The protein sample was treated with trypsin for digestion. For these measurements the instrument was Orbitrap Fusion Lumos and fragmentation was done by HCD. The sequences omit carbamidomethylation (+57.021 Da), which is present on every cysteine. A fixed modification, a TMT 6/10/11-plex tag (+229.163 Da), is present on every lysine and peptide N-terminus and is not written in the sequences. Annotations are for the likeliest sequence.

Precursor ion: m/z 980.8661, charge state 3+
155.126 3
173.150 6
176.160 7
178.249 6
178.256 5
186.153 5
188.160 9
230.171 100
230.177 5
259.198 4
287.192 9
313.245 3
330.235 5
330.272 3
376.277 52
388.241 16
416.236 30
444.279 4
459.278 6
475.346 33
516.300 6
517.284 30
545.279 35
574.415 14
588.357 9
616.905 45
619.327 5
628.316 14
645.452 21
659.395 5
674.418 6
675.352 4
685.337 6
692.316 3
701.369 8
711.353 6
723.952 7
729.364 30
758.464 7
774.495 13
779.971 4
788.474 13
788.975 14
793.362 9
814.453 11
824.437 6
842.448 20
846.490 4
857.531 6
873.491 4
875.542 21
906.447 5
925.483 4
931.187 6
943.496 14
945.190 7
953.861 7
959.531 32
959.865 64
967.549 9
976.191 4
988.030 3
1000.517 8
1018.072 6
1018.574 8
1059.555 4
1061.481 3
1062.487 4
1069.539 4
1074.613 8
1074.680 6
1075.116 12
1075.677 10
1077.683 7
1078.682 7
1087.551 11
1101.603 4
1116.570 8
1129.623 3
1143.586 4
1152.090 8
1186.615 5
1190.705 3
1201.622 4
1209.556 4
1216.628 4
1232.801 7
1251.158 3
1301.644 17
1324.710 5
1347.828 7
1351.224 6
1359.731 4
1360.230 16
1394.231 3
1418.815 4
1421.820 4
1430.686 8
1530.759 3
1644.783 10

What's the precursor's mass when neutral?
The neutral mass is 2939.576 Da, from (m/z − 1.00728) × 3.

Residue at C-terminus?
Lysine (K)

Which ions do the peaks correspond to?
230.171: cleaved tag
259.198: a1
287.192: b1
376.277: y1
388.241: a2
416.236: b2
475.346: y2
517.284: a3
545.279: b3
574.415: y3
588.357: internal KTE
616.905: y7++
628.316: b4-CH4SO
645.452: y4
659.395: internal KTEA
674.418: y8++
692.316: b4
723.952: y9++
729.364: b5-CH4SO
774.495: y5
788.474: y10++
788.975: y10++ M+1
793.362: b5
842.448: b6-CH4SO
857.531: y6-H2O
875.542: y6
906.447: b6
943.496: b7-CH4SO
959.531: p-CH4SO+++
959.865: p-CH4SO+++ M+1
967.549: y14++
1000.517: b8-CH4SO
1018.072: y15++
1018.574: y15++ M+1
1074.613: y16++
1075.116: y16++ M+1
1087.551: b9-CH4SO
1186.615: b10-CH4SO
1232.801: y7
1301.644: b11-CH4SO
1347.828: y8
1430.686: b12-CH4SO
1644.783: b14-CH4SO

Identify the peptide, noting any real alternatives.
GEEM[Oxidation]TITGSVDEVDKTEAVVK
ID confidence: almost certain

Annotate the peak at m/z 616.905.
Peak at m/z 616.905, assigned y7++: the last 7 residues (KTEAVVK), charge 2+.